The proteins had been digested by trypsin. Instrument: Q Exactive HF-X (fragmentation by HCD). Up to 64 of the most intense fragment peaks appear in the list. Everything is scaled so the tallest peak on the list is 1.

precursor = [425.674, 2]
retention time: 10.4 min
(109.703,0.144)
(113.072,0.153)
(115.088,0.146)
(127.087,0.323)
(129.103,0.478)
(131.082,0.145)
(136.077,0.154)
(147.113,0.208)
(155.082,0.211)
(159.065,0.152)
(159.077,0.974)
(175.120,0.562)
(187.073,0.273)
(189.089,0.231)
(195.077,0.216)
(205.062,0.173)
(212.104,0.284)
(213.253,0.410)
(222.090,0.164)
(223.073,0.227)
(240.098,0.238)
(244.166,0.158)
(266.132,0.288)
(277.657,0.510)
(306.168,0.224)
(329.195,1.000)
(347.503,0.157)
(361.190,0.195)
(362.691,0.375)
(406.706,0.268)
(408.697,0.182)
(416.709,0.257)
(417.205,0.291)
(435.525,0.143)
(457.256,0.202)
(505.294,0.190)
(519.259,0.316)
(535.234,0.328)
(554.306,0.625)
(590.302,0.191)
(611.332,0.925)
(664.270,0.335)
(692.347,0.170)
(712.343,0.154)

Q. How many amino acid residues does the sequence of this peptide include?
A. It has 7 residues.

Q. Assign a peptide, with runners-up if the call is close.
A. {"DAEDMNR": 0.85}

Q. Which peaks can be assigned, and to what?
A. 159.077 a2, 175.120 y1, 187.073 b2, 535.234 y4, 664.270 y5

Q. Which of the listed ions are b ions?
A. b2.

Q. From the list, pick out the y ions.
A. y1, y4 and y5.